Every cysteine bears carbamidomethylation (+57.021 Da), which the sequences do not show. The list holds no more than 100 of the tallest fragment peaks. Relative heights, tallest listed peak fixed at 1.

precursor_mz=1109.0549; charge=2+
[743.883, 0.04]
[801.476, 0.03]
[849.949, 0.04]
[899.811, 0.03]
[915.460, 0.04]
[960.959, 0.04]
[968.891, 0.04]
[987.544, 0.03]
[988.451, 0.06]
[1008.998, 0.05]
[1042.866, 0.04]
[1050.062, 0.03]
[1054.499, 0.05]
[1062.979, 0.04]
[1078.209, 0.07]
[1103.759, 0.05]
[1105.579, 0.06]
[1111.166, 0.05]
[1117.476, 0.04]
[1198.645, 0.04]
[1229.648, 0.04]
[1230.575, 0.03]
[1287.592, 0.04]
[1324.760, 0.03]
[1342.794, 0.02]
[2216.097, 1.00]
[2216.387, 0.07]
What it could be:
* SLVSVTK[hydroxyisobutyryl]EGLELPEDEEEK (very low, 35%)
Observed mass: 2216.095 Da
Fragment annotation: y(8) 988.451, y(9) 1117.476, y(10) 1230.575, y(11) 1287.592, y(17)^2+ 1008.998, b(7) 801.476, b(9) 987.544, b(11) 1229.648, b(12)-18 1324.760

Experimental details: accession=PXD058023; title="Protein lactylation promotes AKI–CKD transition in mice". This sample is of Mus musculus origin. Sample details: material: kidney. Protease: trypsin. Mass spectrometer: timsTOF Pro. The software merged each recognised isotope cluster into one peak at charge 1.